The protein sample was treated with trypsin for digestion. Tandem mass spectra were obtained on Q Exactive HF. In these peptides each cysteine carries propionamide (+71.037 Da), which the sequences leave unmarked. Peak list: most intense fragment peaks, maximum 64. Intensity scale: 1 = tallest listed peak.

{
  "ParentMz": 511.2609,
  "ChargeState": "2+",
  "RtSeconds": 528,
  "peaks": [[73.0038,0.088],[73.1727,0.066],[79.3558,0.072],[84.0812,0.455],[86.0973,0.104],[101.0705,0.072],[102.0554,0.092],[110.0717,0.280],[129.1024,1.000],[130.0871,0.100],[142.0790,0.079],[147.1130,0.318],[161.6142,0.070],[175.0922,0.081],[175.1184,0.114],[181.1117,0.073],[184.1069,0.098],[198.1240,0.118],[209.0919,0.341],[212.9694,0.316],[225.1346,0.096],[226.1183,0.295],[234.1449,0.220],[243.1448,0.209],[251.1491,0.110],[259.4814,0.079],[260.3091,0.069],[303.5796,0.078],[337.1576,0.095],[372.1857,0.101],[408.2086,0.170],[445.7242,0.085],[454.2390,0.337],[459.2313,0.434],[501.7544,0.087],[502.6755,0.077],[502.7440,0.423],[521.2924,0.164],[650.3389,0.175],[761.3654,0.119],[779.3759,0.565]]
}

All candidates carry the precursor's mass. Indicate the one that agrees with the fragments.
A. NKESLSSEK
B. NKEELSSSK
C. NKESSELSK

The peptide is NKEELSSSK (B). Matched ions (b and y): 6 for A, 9 for B and 7 for C.

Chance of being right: 99%
Interpreted peaks: 129.1024 is y1-H2O, 779.3759 is y7, 84.0812 is K-NH3 immonium, 502.7440 is precursor-NH3++, 454.2390 is y8++, 147.1130 is y1, 226.1183 is b2-NH3, 234.1449 is y2, 243.1448 is b2, 650.3389 is y6, 408.2086 is y4, 521.2924 is y5, 761.3654 is y7-H2O, 86.0973 is L/I immonium, 372.1857 is b3, 130.0871 is y1-NH3, 225.1346 is b2-H2O, 102.0554 is E immonium, 445.7242 is y8-NH3++